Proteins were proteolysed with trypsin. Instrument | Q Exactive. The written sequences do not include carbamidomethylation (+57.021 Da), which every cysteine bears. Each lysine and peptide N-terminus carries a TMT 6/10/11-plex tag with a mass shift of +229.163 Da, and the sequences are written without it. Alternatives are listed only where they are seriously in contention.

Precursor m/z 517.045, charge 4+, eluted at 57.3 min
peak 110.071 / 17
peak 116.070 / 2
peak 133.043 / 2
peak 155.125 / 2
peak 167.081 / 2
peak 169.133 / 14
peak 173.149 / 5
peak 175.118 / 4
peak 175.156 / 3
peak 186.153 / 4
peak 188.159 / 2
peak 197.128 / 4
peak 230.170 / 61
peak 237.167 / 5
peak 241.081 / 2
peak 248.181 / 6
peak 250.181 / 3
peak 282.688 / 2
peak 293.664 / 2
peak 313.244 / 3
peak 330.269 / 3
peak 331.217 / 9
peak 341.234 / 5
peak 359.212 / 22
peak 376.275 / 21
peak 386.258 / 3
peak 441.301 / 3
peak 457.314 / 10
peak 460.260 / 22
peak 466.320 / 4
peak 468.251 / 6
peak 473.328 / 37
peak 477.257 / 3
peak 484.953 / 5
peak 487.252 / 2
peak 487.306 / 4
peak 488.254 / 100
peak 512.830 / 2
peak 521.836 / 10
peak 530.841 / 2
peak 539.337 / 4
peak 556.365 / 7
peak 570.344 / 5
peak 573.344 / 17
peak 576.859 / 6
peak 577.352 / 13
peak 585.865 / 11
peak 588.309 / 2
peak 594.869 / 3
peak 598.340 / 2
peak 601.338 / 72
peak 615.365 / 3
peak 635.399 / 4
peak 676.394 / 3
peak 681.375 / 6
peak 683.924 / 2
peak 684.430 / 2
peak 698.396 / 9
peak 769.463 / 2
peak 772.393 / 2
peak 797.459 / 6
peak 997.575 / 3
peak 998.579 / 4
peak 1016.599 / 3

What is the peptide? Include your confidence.
1. EEIPVQEKT(+79.97)PK, probability 99%

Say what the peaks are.
376.28	y1 +K
473.33	y2 +P
237.17	y2++
359.21	b1 +E
488.25	b2 +E
601.34	b3 +I
698.40	b4 +P
797.46	b5 +V
556.37	y3-H3PO4
457.31	y4-H3PO4++
521.84	y5-H3PO4++
585.87	y6-H3PO4++
635.40	y7-H3PO4++
683.92	y8-H3PO4++
331.22	a1
460.26	a2
573.34	a3
769.46	a5
169.13	int. PV-CO
197.13	int. PV
487.31	int. EK
615.37	int. QEK
230.17	cleaved tag
684.43	y8-H3PO4++ isotope

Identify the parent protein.
RAD51-associated protein 1 (RAD51AP1, Q96B01), residues 58 to 68.

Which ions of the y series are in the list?
y1 and y2.

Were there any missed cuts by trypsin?
The number of missed sites is 1: after K8.

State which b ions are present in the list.
b1, b2, b3, b4 and b5.